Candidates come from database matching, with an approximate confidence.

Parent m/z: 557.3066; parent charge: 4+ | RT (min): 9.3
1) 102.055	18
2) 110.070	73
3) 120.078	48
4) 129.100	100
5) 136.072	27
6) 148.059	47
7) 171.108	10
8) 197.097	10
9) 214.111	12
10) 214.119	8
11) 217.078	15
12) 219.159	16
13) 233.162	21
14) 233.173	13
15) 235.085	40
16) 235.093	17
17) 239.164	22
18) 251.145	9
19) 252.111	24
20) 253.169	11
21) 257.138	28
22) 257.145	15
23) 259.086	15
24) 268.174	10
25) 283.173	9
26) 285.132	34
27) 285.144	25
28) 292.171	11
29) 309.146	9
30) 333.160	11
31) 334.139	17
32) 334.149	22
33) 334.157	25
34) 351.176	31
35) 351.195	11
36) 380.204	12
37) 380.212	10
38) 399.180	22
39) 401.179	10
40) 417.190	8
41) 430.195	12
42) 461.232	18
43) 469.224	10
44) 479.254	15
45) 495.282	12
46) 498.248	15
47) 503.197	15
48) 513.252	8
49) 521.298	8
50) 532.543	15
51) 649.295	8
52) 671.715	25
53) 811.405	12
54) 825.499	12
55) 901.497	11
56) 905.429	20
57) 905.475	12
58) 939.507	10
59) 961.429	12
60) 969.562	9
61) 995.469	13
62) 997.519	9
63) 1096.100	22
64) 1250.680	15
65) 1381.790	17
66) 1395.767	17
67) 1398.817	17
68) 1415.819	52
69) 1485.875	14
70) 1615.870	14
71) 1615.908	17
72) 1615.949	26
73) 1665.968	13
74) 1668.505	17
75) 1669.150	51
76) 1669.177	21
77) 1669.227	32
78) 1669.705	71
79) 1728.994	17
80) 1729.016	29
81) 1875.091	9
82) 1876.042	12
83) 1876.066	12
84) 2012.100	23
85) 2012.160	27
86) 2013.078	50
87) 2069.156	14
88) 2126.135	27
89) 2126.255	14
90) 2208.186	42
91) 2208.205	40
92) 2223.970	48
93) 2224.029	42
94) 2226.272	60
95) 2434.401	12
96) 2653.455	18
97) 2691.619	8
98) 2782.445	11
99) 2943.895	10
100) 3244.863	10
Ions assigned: y1 +E (148.059) | y2 +S (235.093) | y11 (1415.819) | y13 +AE (1615.908) | y14 +I (1728.994) | y15 +F (1876.042) | y16 +H (2013.078) | y16+++ (671.715) | y17++++ +N (532.543) | b2 +VN (214.119) | b3 +H (351.176) | b4 +F (498.248) | b7 +IAE (811.405) | y2-H2O (217.078) | y6-H2O++ (351.195) | y11-NH3 (1398.817) | b2-NH3 (197.097) | b3-H2O (333.160) | b3-NH3 (334.149) | int. NHF (399.180) | immonium E (102.055) | immonium H (110.070) | immonium F (120.078)
Candidates, best first:
#1 VNHFIAEFKRKHKKDISE - 0.90
Modified residues: none | Chemical formula: C101H160N30O27 | Precursor error: -4.3 ppm | Share of listed intensity explained: 27% | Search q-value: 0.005 | Protein match: Heat shock cognate 71 kDa protein (HSPA8, P11142) | Neutral mass: 2225.197 Da | Residues the ladder does not order: A6-E7, F8-I16

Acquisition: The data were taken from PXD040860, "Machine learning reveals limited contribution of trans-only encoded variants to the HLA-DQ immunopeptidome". In terms of species, the sample is from Homo sapiens. Sample conditions: run type: fraction series; strain: IHW09060; material: HLA-homozygous B lymphoblastoid cells; medium: RPMI with 15% fetal bovine serum and sodium pyruvate; extract: HLA-DQ-bound peptides (SPVL3 antibody affinity eluate); fraction: RP-HPLC fraction 20. Enzyme field: none; sample not digested. MS instrument: TripleTOF 5600.